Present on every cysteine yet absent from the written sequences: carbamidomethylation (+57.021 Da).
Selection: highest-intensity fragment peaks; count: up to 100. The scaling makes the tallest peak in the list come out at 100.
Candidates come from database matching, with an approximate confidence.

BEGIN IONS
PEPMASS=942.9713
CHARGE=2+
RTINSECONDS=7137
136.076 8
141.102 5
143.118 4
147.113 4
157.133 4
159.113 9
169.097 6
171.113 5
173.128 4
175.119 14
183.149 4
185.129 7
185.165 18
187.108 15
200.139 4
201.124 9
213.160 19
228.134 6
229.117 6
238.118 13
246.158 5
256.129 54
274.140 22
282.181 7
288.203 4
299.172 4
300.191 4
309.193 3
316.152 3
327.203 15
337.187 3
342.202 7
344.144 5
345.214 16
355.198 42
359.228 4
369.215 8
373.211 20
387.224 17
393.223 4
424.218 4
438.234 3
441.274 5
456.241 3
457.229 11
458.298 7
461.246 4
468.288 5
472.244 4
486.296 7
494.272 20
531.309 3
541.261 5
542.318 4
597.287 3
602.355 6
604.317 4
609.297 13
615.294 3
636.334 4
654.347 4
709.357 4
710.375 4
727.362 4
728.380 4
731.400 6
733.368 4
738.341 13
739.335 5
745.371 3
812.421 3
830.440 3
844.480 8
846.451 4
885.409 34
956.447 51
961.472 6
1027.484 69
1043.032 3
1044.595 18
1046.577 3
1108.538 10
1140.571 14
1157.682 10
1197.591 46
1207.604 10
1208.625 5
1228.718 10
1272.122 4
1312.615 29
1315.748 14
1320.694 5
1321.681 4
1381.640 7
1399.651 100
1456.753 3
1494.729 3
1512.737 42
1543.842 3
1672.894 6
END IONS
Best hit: VSSVISDGLAAFEDTFAR
Estimated confidence: firm, 99%
Modifications: none; Formula: C83H129N21O29; Calculated mass: 1883.9265 Da; Precursor mass error: +0.8 ppm; Share of listed intensity explained: 66%; Measured neutral mass: 1883.928 Da; Order not shown by the fragments: V1-S2
Annotated peaks:
  143.118 int. GL-CO
  157.133 int. LA-CO
  159.113 a2
  169.097 b2-H2O
  171.113 int. GL
  173.128 int. IS-CO
  175.119 y1
  185.129 int. LA
  187.108 b2
  201.124 int. IS
  246.158 y2
  256.129 b3-H2O
  274.140 b3
  282.181 int. SVI-H2O
  300.191 int. SVI
  316.152 int. ISD
  345.214 a4
  355.198 b4-H2O
  373.211 b4
  387.224 int. SSVI
  393.223 y3
  458.298 a5
  486.296 b5
  494.272 y4
  609.297 y5
  727.362 b8-H2O
  738.341 y6
  745.371 b8
  885.409 y7
  956.447 y8
  1027.484 y9
  1140.571 y10
  1197.591 y11
  1312.615 y12
  1381.640 y13-H2O
  1399.651 y13
  1494.729 y14-H2O
  1512.737 y14
Probable co-eluting peptide: IVEDLSALTVLEAAELAK (2+), giving y1 147.113, b2 213.160, b3 342.202, b4 457.229, y6 602.355, b7 728.380, y8 844.480, y10 1044.595, y11 1157.682, y12 1228.718, y13 1315.748, y16 1672.894

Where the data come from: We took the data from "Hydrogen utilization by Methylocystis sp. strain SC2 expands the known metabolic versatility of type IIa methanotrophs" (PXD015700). Sample source (organism): Methylocystis hydrogenophila. Conditions of this sample: strain: SC2; material: cells. The digesting enzyme was trypsin. The mass spectrometer used for acquisition was Q Exactive.